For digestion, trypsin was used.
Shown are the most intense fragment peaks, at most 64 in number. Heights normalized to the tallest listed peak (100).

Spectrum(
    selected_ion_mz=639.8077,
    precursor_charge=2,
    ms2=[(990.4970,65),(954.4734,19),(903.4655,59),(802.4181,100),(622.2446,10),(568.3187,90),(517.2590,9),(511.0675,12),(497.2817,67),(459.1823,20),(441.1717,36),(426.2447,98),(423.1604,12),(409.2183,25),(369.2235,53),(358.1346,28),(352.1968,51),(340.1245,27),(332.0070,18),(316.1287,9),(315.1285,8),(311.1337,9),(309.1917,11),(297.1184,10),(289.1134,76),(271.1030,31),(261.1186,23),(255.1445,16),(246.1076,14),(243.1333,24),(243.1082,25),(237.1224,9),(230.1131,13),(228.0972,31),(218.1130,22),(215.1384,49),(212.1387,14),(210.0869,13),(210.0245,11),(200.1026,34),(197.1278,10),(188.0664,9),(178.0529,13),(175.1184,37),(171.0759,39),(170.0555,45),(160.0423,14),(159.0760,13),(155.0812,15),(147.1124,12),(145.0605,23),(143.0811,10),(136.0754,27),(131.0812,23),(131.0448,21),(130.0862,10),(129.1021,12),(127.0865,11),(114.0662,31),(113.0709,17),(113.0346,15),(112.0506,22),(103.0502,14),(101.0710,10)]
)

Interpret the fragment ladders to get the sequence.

The precursor ion at m/z 639.8077 carries charge 2+, so its neutral mass is 1277.601 Da.

y-ion series, C-terminus onward, starting at 19.018 (water plus a proton):
y1 175.1184: +156.1006 = R
y3 369.2235: +194.1051 = a mass that would fit P + P
y4 426.2447: +57.0212 = G
y5 497.2817: +71.0370 = A
y6 568.3187: +71.0370 = A
y8 802.4181: +234.0994 = a gap that could be A + Y, or F + S, or H + P
y9 903.4655: +101.0474 = T
y10 990.4970: +87.0315 = S
Intact peptide (MH+) less the final y ion: 288.11 = a gap that could be C(+57.02) + K

b fragments, read from the N-terminus, starting with one proton (1.007):
b1 131.0448: +130.0375 = S with the terminal +43.01
b2 188.0664: +57.0216 = G
b3 289.1134: +101.0470 = T

Partial sequence: [Carbamyl]-SGTST<234.0994>AAG<194.1051>R.

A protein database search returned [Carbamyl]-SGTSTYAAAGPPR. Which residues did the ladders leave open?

234.0994: YA, 234.100 by calculation
194.1051: PP, 194.106 by calculation
The whole peptide comes to 1277.600 Da, against 1277.601 measured.

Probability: 90%
Marked peaks:
175.1184  y1 +R
369.2235  y3 +PP
426.2447  y4 +G
497.2817  y5 +A
568.3187  y6 +A
802.4181  y8 +YA
903.4655  y9 +T
990.4970  y10 +S
131.0448  b1 +[Carbamyl]-S
188.0664  b2 +G
289.1134  b3 +T
255.1445  y2-17
352.1968  y3-17
409.2183  y4-17
170.0555  b2-18
271.1030  b3-18
358.1346  b4-18
459.1823  b5-18
622.2446  b6-18
103.0502  a1
261.1186  a3
127.0865  int. GP-28
131.0812  int. GT-28
143.0811  int. AA
155.0812  int. GP
159.0760  int. GT
200.1026  int. AAG
228.0972  int. GTS-18
246.1076  int. GTS
136.0754  imm. Y